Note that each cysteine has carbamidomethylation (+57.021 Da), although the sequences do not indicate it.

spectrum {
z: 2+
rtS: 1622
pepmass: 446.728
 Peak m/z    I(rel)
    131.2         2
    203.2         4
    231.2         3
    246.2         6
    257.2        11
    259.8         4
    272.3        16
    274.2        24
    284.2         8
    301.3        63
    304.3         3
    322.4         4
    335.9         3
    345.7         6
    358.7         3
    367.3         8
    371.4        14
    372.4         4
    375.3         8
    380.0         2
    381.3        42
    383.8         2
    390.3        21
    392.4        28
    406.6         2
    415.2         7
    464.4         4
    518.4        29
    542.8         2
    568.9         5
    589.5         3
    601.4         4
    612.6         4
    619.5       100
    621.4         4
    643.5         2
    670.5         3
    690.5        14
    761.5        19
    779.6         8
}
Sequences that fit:
1. ICTFVPR, 0.99
Mods: only the fixed ones; Molecular formula: C40H65N11O10S; Monoisotopic mass: 891.4637 Da; Share of listed intensity explained: 78%; Bond coverage: 5 of 6; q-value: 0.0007; Organism: Homo sapiens; Observed mass: 891.441 Da; Cleavage: one end was not made by the enzyme
Assignments: 272.3 = y2, 371.4 = y3, 518.4 = y4, 259.8 = y4++, 619.5 = y5, 779.6 = y6, 390.3 = y6++, 274.2 = b2, 375.3 = b3, 621.4 = b5, 601.4 = y5-H2O, 301.3 = y5-H2O++, 761.5 = y6-H2O, 381.3 = y6-H2O++, 257.2 = b2-NH3, 246.2 = a2, 690.5 = a6, 372.4 = y3 iso1

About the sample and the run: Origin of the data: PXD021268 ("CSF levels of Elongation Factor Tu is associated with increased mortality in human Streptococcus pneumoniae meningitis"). The sample was taken from Homo sapiens. Conditions of this sample: material: cerebrospinal fluid; clinical group: pneumococcal meningitis; time: hospital admission, before antibiotics. The protease here was trypsin. Spectra were acquired by CID fragmentation; the instrument was LTQ Orbitrap. MS2 resolution: low (0.5 m/z tolerance).